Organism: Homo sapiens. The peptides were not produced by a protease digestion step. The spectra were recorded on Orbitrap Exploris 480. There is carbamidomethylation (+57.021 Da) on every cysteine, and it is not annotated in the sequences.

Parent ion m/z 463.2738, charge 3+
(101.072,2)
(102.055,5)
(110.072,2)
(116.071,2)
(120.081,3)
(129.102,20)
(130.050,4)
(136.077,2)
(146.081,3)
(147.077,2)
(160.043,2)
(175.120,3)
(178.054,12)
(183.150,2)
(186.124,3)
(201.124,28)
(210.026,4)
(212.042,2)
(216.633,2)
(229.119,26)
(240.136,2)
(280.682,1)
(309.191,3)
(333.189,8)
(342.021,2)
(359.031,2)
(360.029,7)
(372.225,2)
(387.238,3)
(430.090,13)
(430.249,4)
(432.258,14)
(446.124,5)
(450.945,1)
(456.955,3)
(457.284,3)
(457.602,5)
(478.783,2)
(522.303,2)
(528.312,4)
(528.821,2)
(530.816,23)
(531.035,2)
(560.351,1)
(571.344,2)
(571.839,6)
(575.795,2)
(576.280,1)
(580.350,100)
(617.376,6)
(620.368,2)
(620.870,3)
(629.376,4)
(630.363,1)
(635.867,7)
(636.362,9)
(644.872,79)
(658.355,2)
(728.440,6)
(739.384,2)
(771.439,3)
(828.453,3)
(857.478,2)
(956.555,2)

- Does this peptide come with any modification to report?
  Modifications to report: none.

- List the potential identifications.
  VEVSRSLGKVGTR (0.99)

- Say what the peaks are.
  580.350: y11++, 644.872: y12++, 201.124: a2, 229.119: b2, 530.816: y10++, 432.258: y4, 636.362: y12-NH3++, 333.189: y3, 635.867: y12-H2O++, 617.376: y6, 571.839: y11-NH3++, 102.055: immonium E, 457.602: p-NH3+++, 430.249: y12+++, 528.312: b10++, 828.453: b8, 387.238: y11+++, 175.120: y1, 771.439: b7, 186.124: internal-GK, 309.191: y6++, 571.344: y11-H2O++, 956.555: b9, 478.783: b9++, 522.303: y10-NH3++, 216.633: y4++, 658.355: b6, 630.363: a6, 560.351: y5, 280.682: y5++